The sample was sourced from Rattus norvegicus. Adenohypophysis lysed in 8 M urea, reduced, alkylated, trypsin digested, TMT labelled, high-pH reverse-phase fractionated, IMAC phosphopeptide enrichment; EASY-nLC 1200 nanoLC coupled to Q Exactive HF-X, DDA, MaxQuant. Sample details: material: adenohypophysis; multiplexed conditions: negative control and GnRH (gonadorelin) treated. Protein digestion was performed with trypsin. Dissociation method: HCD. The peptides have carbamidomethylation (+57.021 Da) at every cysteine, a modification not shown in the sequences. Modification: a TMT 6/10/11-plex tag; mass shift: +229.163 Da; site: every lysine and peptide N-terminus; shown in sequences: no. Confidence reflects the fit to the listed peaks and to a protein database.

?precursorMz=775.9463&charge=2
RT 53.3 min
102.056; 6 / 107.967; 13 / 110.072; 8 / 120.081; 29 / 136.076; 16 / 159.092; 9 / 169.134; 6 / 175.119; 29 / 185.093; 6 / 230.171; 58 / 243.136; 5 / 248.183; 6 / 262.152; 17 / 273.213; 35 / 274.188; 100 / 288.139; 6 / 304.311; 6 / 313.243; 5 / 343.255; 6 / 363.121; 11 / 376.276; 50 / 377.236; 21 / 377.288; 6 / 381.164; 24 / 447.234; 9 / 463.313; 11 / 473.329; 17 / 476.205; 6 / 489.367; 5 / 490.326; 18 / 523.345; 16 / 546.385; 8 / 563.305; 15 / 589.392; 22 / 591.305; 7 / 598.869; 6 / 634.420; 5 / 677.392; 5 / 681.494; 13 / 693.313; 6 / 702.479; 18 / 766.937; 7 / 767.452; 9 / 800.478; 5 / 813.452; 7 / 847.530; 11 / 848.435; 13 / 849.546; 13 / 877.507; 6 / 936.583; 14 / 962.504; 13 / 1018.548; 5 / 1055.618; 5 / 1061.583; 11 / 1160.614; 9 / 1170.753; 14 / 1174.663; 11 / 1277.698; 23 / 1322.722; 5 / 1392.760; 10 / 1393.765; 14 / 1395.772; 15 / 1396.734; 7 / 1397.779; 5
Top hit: FLVLFSPEDVR - very strong
Elemental formula: C71[13C]4H116N15[15N]O19; Calculated monoisotopic mass: 1549.8707 Da; Precursor error: +4.7 ppm; Bonds covered: 8 of 10; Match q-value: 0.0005; Observed mass: 1549.878 Da; Order not shown by the fragments: P7-D9
Explained peaks: {"102.056": "Imm-E", "120.081": "Imm-F", "175.119": "y1", "230.171": "intact tag", "274.188": "y2", "377.236": "b1", "490.326": "b2", "589.392": "b3", "702.479": "b4", "766.937": "p-H2O++", "849.546": "b5", "936.583": "b6", "962.504": "y8", "1061.583": "y9", "1174.663": "y10", "1277.698": "b9"}